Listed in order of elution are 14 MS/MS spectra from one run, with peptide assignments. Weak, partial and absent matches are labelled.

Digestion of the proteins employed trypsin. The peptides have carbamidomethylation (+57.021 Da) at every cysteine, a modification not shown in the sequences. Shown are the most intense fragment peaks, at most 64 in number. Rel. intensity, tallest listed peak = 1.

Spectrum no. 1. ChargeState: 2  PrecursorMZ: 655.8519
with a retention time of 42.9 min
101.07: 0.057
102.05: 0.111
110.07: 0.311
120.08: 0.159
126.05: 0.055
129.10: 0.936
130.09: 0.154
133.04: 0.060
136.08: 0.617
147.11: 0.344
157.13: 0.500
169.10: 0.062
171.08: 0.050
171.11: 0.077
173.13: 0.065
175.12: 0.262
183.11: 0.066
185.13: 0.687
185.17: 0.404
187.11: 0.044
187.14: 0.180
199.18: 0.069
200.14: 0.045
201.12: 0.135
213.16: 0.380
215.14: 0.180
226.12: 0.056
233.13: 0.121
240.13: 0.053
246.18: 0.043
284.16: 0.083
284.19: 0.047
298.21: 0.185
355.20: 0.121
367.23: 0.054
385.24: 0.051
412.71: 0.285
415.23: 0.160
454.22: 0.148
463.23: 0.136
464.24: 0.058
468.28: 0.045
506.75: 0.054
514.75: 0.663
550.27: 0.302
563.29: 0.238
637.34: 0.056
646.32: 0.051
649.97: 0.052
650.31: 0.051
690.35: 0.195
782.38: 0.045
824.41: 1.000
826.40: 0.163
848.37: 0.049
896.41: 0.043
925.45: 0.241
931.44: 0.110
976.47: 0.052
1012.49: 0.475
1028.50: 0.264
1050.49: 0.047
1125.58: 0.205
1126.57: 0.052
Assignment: ALLSTPYTCKR picked at isotope +1 (99%)
Elemental formula: C57H96N16O17S
Monoisotopic mass: 1308.6860 Da
Observed mass: 1309.689 Da (M+1 peak)
Annotation:
175.12: y1
824.41: y6
412.71: y6++
925.45: y7
463.23: y7++
1012.49: y8
506.75: y8++
1125.58: y9
563.29: y9++
185.13: b2
298.21: b3
385.24: b4
454.22: y7-H2O++
367.23: b4-H2O
468.28: b5-H2O
157.13: a2
173.13: int. LS-CO
183.11: int. LS-H2O
201.12: int. LS
133.04: imm C(cam)
136.08: imm Y

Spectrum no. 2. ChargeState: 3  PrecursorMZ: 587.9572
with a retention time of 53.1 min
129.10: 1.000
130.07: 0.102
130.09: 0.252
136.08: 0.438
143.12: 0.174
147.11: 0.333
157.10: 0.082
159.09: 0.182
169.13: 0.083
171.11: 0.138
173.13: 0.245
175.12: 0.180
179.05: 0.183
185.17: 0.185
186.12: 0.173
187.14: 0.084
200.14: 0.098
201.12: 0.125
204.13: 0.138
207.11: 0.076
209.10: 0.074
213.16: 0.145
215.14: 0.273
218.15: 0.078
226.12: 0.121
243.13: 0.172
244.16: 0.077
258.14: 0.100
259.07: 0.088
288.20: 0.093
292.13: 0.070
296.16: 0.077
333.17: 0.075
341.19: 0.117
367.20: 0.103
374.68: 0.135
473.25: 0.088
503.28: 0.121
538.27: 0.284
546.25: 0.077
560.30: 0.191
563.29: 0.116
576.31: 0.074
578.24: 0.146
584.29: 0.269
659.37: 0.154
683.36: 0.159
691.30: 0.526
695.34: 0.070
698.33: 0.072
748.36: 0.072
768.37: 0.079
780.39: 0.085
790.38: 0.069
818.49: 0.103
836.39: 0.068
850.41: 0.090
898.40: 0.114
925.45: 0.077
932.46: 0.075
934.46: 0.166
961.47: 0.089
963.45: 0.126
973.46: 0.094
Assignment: GKGVSFMENQVGWHGK picked at isotope +1 (99%)
Elemental formula: C78H117N23O22S
Monoisotopic mass: 1759.8464 Da
Observed mass: 1760.850 Da (M+1 peak)
Annotation:
147.11: y1
204.13: y2
341.19: y3
584.29: y5
683.36: y6
925.45: y8
186.12: b2
576.31: b6
836.39: b8
129.10: y1-H2O
130.09: y1-NH3
226.12: b3-NH3
159.09: imm W

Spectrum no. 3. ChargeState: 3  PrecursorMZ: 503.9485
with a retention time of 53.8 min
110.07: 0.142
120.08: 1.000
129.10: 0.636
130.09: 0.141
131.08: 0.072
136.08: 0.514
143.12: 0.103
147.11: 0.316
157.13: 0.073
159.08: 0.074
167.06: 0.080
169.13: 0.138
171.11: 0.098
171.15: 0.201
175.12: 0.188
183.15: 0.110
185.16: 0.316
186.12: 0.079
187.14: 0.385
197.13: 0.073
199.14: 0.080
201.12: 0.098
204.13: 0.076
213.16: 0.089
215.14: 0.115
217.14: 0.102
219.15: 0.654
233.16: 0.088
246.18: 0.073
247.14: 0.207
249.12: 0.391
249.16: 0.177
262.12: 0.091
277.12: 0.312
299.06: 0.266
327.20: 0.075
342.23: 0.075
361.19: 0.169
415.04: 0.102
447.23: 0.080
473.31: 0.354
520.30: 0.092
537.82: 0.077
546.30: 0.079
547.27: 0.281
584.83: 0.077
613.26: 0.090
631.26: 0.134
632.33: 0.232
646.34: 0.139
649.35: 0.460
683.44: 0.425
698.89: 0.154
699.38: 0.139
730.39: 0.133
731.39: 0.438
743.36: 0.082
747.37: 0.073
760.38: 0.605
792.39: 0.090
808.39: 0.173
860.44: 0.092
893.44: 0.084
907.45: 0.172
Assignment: N[Deamidated]GSQVSGPVPLPTKK (60%)
Observed mass: 1508.824 Da
Annotation:
147.11: y1
473.31: y4
683.44: y6
342.23: y6++
631.26: b7
129.10: y1-H2O
130.09: y1-NH3
613.26: b7-H2O

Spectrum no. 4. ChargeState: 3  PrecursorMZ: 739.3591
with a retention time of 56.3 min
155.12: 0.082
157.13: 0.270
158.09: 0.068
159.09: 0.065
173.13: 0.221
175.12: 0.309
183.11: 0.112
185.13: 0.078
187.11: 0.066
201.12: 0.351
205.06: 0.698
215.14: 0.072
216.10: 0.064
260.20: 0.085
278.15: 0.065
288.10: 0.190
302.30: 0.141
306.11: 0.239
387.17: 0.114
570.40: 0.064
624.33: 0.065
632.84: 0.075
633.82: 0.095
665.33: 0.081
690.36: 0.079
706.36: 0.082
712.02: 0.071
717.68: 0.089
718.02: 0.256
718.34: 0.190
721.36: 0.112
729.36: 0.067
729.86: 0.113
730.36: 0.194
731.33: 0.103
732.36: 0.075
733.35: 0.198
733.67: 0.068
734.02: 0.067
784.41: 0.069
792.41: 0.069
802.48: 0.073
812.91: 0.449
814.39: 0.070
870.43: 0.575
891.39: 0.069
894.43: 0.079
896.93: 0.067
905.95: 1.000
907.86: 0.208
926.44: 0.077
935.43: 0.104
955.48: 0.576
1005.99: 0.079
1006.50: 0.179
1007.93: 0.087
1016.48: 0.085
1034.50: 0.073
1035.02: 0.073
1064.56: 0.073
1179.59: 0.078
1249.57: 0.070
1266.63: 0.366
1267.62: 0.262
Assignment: M[Oxidation]GTVADGSTISDFDKEEIKR picked at isotope +1 (99%)
Elemental formula: C92H151N25O36S
Monoisotopic mass: 2214.0474 Da
Observed mass: 2215.055 Da (M+1 peak)
Annotation:
175.12: y1
802.48: y6
1064.56: y8
1179.59: y9
1266.63: y10
633.82: y10++
690.36: y11++
784.41: y13++
812.91: y14++
870.43: y15++
905.95: y16++
955.48: y17++
1005.99: y18++
1034.50: y19++
205.06: b2
306.11: b3
158.09: y1-NH3
732.36: y12-NH3++
896.93: y16-H2O++
288.10: b3-H2O
387.17: b4-H2O
891.39: b17-H2O++
717.68: prec-CH4SO+++
733.35: prec-NH3+++
173.13: int. TV-CO
183.11: int. TV-H2O
201.12: int. TV
215.14: int. TI
718.02: prec-CH4SO+++ isotope
1006.50: y18++ isotope

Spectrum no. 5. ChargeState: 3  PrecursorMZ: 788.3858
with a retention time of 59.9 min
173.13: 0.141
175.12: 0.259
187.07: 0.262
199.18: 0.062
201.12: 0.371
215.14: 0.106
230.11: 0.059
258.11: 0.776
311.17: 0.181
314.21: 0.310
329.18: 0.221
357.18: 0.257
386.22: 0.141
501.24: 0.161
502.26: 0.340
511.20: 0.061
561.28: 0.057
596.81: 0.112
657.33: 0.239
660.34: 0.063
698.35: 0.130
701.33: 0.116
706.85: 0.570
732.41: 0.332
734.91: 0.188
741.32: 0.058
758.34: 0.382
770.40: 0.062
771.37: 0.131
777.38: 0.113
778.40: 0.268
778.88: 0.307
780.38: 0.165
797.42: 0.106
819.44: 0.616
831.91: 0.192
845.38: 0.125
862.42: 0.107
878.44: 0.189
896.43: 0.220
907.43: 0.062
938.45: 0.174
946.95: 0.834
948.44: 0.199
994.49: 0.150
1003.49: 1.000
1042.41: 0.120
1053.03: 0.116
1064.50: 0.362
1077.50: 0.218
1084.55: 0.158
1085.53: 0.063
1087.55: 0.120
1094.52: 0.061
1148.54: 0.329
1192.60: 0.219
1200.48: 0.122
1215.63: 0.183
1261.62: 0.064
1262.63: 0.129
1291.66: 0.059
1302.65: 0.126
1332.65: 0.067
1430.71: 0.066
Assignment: ADAVLTENEQVKGETFQPTER picked at isotope +1 (99%)
Elemental formula: C100H160N28O38
Monoisotopic mass: 2361.1448 Da
Observed mass: 2362.136 Da (M+1 peak)
Annotation:
175.12: y1
502.26: y4
777.38: y6
878.44: y7
1064.50: y9
1192.60: y10
596.81: y10++
1291.66: y11
831.91: y14++
896.43: y15++
946.95: y16++
1003.49: y17++
1053.03: y18++
187.07: b2
258.11: b3
357.18: b4
1094.52: b20++
938.45: y16-NH3++
994.49: y17-H2O++
1085.53: b20-H2O++
230.11: a3
329.18: a4
215.14: int. LT
314.21: int. VLT

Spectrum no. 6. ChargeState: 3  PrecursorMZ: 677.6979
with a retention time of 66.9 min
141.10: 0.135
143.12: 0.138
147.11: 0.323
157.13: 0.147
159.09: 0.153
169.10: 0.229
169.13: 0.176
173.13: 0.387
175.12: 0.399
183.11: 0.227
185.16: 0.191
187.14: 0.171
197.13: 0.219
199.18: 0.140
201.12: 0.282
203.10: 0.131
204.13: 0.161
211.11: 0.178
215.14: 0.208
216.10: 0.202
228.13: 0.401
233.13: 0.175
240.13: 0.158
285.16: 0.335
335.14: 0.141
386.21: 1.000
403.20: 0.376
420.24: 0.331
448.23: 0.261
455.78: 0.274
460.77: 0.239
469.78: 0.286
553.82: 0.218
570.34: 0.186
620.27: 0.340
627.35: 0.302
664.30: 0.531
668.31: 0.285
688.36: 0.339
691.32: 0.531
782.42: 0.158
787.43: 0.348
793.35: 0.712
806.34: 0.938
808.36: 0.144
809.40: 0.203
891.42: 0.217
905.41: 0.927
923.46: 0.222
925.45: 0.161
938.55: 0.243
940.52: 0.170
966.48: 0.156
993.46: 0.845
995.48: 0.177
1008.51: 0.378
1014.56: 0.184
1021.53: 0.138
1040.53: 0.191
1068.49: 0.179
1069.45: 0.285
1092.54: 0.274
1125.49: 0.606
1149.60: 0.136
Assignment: RKDGIPATVVSIEYDPNR picked at isotope +1 (99%)
Elemental formula: C88H144N26O29
Monoisotopic mass: 2029.0593 Da
Observed mass: 2030.072 Da (M+1 peak)
Annotation:
175.12: y1
386.21: y3
664.30: y5
793.35: y6
993.46: y8
1092.54: y9
787.43: y14++
570.34: b5
420.24: b8++
938.55: b9
469.78: b9++
460.77: b9-H2O++
553.82: b11-H2O++

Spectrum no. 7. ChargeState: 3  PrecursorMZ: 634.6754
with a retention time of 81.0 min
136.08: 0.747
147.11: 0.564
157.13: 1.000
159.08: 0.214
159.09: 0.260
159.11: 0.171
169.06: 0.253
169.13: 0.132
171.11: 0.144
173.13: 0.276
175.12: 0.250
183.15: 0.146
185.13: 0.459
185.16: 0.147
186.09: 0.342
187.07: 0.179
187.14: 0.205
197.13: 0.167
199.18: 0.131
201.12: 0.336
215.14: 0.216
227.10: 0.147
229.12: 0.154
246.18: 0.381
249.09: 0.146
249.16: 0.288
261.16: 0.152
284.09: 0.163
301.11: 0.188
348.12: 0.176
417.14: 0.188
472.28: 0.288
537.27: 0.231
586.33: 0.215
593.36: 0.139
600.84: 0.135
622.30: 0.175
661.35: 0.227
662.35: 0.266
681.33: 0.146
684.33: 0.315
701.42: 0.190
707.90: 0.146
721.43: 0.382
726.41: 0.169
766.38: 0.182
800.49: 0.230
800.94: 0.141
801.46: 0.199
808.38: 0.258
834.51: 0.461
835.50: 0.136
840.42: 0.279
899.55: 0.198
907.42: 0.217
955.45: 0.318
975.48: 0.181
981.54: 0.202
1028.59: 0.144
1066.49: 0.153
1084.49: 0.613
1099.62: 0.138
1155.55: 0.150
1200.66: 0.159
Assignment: GQDWTLTAEVVTKPEVK picked at isotope +1 (99%)
Elemental formula: C85H137N21O28
Monoisotopic mass: 1899.9942 Da
Observed mass: 1901.004 Da (M+1 peak)
Annotation:
147.11: y1
246.18: y2
472.28: y4
701.42: y6
800.49: y7
899.55: y8
1028.59: y9
1099.62: y10
1200.66: y11
600.84: y11++
707.90: y13++
800.94: y14++
186.09: b2
301.11: b3
169.06: b2-NH3
284.09: b3-NH3
1084.49: b10-NH3
159.09: imm W

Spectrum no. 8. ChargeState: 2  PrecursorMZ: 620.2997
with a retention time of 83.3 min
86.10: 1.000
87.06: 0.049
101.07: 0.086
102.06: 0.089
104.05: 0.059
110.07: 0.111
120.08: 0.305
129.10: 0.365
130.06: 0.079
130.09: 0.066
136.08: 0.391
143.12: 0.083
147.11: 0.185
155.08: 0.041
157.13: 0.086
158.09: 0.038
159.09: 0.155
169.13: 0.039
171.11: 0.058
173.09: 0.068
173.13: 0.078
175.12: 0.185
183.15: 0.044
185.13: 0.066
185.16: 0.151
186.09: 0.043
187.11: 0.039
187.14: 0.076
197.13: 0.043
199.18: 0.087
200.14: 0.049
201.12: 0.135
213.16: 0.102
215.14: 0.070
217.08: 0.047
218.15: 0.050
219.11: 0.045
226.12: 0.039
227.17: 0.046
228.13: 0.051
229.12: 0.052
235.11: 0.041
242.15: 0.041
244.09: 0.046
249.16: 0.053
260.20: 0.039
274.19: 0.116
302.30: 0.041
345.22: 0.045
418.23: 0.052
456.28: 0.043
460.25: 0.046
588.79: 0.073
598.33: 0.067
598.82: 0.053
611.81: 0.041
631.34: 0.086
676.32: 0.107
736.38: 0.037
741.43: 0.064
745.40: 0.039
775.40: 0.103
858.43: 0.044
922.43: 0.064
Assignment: FGIM[Oxidation]VTDDIGR (65%)
Observed mass: 1238.585 Da
Annotation:
175.12: y1
345.22: y3
460.25: y4
676.32: y6
775.40: y7
922.43: y8
158.09: y1-NH3
858.43: y8-CH4SO
86.10: imm L/I
104.05: imm M
120.08: imm F

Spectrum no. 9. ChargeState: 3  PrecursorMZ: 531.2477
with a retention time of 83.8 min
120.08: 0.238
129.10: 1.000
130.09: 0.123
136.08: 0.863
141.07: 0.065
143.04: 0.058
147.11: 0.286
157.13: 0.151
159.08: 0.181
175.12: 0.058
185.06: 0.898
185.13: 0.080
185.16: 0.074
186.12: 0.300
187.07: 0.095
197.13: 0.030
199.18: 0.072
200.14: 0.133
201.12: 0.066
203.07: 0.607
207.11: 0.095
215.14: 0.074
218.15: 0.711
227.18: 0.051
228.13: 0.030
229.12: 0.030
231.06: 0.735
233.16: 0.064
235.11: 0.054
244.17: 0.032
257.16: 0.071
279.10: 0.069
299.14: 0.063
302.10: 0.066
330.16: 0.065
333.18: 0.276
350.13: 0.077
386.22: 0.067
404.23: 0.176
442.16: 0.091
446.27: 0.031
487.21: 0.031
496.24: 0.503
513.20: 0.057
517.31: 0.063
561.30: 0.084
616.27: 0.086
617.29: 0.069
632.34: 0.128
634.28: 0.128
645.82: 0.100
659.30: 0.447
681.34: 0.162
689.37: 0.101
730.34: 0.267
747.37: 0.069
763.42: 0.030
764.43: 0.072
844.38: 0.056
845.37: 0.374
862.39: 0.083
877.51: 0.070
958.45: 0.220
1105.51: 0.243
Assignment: DDAGKFLN[Deamidated]AYYDAK (99%)
Elemental formula: C72H102N16O25
Monoisotopic mass: 1590.7202 Da
Precursor error: +0.7 ppm
Observed mass: 1590.721 Da
Annotation:
147.11: y1
218.15: y2
333.18: y3
496.24: y4
659.30: y5
330.16: y5++
730.34: y6
845.37: y7
958.45: y8
1105.51: y9
645.82: y11++
681.34: y12++
231.06: b2
302.10: b3
487.21: b5
634.28: b6
747.37: b7
862.39: b8
129.10: y1-H2O
130.09: y1-NH3
200.14: y2-H2O
201.12: y2-NH3
235.11: b5-H2O++
616.27: b6-H2O
844.38: b8-H2O
203.07: a2
159.08: int. DA-CO
186.12: int. GK
187.07: int. DA
229.12: int. LN[Deamidated]
257.16: int. AGK
279.10: int. YD
350.13: int. N[Deamidated]AY
404.23: int. AGKF
442.16: int. YYD
446.27: int. GKFL
513.20: int. N[Deamidated]AYY
120.08: imm F
136.08: imm Y

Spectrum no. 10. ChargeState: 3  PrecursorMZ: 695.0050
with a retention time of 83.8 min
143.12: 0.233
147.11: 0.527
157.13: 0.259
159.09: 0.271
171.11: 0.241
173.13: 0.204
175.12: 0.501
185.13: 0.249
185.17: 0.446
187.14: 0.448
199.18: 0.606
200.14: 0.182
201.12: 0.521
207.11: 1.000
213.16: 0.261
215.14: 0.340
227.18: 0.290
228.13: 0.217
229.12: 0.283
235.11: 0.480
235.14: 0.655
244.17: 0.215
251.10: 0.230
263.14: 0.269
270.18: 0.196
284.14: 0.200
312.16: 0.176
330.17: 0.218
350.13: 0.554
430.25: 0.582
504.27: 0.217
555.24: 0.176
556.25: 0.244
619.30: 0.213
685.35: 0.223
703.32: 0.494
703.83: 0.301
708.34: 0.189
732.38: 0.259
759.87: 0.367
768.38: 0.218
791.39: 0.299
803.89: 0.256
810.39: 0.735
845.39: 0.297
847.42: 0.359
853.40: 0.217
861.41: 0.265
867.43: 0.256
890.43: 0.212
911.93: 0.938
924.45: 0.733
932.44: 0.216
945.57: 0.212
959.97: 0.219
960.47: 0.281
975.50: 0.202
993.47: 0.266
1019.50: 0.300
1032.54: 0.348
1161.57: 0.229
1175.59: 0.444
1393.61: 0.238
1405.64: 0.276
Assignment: YADITIDEEGKDLDESLR picked at isotope +1 (99%)
Elemental formula: C88H140N22O36
Monoisotopic mass: 2080.9801 Da
Observed mass: 2081.993 Da (M+1 peak)
Annotation:
175.12: y1
504.27: y4
619.30: y5
732.38: y6
847.42: y7
975.50: y8
1032.54: y9
1161.57: y10
1405.64: y12
703.32: y12++
759.87: y13++
810.39: y14++
924.45: y16++
959.97: y17++
235.11: b2
350.13: b3
845.39: b15-H2O++
207.11: a2
312.16: int. DIT-H2O
330.17: int. DIT
960.47: y17++ isotope

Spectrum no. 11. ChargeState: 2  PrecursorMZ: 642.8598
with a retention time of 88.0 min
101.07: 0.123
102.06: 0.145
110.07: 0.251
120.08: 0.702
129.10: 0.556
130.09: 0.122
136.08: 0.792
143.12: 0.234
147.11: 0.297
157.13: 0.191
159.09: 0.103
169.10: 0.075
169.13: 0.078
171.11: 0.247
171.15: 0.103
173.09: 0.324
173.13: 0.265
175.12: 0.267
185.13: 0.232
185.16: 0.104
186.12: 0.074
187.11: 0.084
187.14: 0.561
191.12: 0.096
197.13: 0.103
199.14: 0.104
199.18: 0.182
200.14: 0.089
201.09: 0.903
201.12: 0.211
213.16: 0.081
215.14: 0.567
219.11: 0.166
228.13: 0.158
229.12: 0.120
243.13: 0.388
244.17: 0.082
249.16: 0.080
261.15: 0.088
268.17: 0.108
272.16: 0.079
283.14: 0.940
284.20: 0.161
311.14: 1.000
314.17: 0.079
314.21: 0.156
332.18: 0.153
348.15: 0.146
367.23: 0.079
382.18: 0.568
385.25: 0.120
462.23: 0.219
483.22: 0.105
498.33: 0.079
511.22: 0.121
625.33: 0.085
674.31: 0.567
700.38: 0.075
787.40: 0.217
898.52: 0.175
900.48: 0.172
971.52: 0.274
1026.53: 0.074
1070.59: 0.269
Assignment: no confident match
Observed mass: 1283.705 Da

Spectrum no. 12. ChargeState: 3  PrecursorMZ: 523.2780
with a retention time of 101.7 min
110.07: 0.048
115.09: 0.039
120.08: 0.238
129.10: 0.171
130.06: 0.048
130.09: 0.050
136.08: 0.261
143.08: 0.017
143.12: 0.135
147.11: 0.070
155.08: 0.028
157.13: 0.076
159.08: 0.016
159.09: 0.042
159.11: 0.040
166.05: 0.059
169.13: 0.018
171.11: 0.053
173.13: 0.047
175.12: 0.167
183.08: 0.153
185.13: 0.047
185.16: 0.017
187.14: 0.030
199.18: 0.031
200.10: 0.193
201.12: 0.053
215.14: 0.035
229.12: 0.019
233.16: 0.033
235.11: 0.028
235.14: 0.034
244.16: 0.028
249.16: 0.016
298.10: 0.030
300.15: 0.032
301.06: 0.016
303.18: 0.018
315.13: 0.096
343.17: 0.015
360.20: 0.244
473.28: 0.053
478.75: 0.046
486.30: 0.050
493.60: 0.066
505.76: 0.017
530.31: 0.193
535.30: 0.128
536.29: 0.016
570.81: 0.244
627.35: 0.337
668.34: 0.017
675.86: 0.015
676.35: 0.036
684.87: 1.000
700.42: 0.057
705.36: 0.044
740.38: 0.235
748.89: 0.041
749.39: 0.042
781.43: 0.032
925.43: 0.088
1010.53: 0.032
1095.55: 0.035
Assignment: none found
Observed mass: 1566.812 Da

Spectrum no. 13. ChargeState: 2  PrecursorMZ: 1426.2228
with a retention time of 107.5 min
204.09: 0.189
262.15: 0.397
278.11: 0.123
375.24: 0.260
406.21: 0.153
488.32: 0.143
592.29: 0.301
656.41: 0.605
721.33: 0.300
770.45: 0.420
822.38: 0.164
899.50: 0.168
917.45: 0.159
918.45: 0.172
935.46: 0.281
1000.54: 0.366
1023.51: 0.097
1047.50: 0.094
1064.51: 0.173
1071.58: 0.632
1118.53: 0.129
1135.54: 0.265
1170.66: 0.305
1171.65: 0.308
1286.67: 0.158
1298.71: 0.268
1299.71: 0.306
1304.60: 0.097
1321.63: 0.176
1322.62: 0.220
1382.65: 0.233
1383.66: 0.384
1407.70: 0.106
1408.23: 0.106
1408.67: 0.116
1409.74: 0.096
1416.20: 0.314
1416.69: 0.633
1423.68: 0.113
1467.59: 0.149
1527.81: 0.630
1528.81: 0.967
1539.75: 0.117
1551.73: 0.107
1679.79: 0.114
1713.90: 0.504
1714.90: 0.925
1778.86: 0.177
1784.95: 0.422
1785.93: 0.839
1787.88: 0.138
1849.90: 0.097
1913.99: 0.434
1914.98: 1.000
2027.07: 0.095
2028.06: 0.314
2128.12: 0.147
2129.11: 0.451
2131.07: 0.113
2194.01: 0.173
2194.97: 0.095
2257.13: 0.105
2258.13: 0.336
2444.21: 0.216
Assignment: YNKWETIEAWTQ[Deamidated]QVATENPALISR picked at isotope +2 (75%); or YNKWETIEAWTQQ[Deamidated]VATENPALISR picked at isotope +2 (10%)
Observed mass: 2850.431 Da (M+2 peak)
Annotation for the leading candidate:
262.15: y2
375.24: y3
488.32: y4
656.41: y6
770.45: y7
899.50: y8
1000.54: y9
1071.58: y10
1170.66: y11
1298.71: y12
1528.81: y14
1714.90: y15
1785.93: y16
1914.98: y17
2028.06: y18
2129.11: y19
2258.13: y20
2444.21: y21
1286.67: y22++
278.11: b2
406.21: b3
592.29: b4
721.33: b5
822.38: b6
935.46: b7
1064.51: b8
1135.54: b9
1321.63: b10
1551.73: b12
1679.79: b13
1778.86: b14
1849.90: b15
2194.01: b18
1409.74: y13-H2O
917.45: b7-H2O
918.45: b7-NH3
1118.53: b9-NH3
1304.60: b10-NH3
1416.20: prec-H2O++
1416.69: prec-NH3++
1171.65: y11 isotope
1299.71: y12 isotope
1322.62: b10 isotope

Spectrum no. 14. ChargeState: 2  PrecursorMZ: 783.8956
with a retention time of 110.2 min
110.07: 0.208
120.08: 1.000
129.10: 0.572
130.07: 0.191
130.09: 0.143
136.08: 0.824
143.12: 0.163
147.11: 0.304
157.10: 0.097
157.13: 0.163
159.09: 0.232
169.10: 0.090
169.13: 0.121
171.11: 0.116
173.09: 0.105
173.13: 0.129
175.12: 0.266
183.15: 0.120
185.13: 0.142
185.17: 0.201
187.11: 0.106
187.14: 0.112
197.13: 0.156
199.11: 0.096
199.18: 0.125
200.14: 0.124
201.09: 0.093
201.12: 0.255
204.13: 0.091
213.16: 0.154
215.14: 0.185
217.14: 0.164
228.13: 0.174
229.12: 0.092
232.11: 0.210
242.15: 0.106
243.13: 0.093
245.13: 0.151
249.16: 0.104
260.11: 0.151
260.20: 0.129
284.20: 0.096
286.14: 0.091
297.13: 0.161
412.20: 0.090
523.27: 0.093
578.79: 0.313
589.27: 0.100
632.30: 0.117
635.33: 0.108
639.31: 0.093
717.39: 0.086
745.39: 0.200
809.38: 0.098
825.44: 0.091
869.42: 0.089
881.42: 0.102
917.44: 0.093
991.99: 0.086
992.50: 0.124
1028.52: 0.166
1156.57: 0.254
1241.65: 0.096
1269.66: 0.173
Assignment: ASESTRLPWQIMF picked at isotope +1 (65%)
Observed mass: 1565.777 Da (M+1 peak)
Annotation:
297.13: y2
632.30: b6
745.39: b7
1028.52: b9
1156.57: b10
578.79: b10++
1269.66: b11
635.33: b11++
917.44: y7-NH3
717.39: a7
412.20: int. PWQ
120.08: imm F
159.09: imm W